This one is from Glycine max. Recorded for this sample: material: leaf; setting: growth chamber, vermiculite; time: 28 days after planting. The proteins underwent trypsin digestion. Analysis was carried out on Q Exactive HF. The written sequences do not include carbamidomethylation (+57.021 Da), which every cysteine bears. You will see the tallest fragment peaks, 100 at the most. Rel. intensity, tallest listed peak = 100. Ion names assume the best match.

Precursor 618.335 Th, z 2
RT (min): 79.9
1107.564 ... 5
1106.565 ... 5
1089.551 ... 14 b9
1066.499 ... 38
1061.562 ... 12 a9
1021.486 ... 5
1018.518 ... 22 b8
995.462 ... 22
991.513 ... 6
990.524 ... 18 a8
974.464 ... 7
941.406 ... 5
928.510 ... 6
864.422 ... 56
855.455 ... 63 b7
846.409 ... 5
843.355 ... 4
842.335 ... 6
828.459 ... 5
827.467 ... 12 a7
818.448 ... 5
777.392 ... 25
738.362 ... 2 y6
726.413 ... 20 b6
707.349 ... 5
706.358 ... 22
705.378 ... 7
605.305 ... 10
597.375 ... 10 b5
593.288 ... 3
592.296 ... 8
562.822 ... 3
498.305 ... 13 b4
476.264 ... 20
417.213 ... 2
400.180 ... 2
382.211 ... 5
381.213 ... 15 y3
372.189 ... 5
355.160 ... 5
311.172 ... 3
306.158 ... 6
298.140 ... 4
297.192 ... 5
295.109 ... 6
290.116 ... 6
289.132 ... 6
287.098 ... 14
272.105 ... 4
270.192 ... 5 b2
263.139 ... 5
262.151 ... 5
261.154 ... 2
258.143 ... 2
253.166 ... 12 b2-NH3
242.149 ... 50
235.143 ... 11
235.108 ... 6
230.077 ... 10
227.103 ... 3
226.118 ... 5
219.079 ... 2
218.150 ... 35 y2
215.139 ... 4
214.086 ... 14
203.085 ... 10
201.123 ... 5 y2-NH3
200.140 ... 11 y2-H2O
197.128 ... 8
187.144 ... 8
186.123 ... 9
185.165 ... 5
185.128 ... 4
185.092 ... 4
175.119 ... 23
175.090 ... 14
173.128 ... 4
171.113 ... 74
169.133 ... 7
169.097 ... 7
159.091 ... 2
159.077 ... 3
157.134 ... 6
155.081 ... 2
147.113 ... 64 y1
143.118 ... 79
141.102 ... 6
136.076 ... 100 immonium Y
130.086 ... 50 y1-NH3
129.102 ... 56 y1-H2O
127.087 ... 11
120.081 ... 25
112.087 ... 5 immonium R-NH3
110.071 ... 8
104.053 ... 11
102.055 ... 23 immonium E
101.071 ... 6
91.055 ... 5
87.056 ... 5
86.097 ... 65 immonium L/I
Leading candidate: LRLDVEEYAK
Chance of being right: 0.99
Formula: C55H90N14O18
Calculated mass: 1234.6558 Da
Intensity explained: 43%
Bond coverage: 7 of 9
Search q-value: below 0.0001
Source protein: Serine hydroxymethyltransferase (LOC100499634, A0A0R4J3Y9)
Neutral mass: 1234.655 Da
Order not shown by the fragments: L1-R2, L3-D4
Further peaks fit a co-eluting peptide: AVAMSATEGLMR, 2+, precursor 618.81. Ions: b2 171.113, y1 175.119, b3 242.149, y2 306.158, y4 476.264, y5 605.305, y6 706.358, y7 777.392, y8 864.422, y9 995.462, y10 1066.499